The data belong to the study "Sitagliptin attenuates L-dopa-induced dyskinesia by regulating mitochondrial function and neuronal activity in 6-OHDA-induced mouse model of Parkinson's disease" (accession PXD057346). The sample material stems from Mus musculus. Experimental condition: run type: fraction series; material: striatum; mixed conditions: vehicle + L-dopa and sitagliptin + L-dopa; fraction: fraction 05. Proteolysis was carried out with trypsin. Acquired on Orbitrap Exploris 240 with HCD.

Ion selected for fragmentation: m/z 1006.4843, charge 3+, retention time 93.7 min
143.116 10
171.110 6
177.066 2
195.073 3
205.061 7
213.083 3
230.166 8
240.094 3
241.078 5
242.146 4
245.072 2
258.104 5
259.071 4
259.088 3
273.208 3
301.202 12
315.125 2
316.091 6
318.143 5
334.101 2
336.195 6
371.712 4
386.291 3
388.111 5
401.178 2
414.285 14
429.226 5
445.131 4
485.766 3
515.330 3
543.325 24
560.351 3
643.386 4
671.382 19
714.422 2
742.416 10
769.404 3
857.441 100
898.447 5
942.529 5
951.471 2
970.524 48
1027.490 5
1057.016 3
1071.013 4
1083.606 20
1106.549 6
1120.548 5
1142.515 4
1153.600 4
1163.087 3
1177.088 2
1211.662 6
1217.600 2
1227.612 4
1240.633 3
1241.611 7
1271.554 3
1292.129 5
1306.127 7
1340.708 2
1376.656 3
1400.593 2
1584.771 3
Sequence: (+229.16)-AIEQADLLQEEDESPRSVLEEM(+15.99)GLA (secure)
Modifications: a TMT 6/10/11-plex tag on the N-terminus and oxidation on M22 | Formula: C124[13C]4H210N31[15N]O49S | Calculated monoisotopic mass: 3016.4750 Da | Explained intensity: 83% | Bond coverage: 18 of 24 | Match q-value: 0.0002 | Precursor neutral mass: 3016.431 Da
Marked peaks: GL-CO internal 143.116; GL internal 171.110; M(+15.99)G-CO internal 177.066; M(+15.99)G internal 205.061; tag ion 230.166; EQ-H2O internal 240.094; EE-H2O internal 241.078; y3-H2O 242.146; ED internal 245.072; EQ internal 258.104; EE internal 259.088; a1 273.208; b1 301.202; QAD internal 315.125; EM(+15.99)G-H2O internal 316.091; M(+15.99)GL internal 318.143; EM(+15.99)G internal 334.101; a2 386.291; b2 414.285; SVLE internal 429.226; a3 515.330; b3 543.325; a4 643.386; b4 671.382; a5 714.422; b5 742.416; b6 857.441; a7 942.529; b7 970.524; b16++ 1027.490; b17++ 1071.013; b8 1083.606; y10 1120.548; y11-CH4SO 1153.600; b19++ 1177.088; b9 1211.662; y11 1217.600; y12-CH4SO 1240.633; b20++ 1241.611; b21++ 1306.127; b10 1340.708; b12 1584.771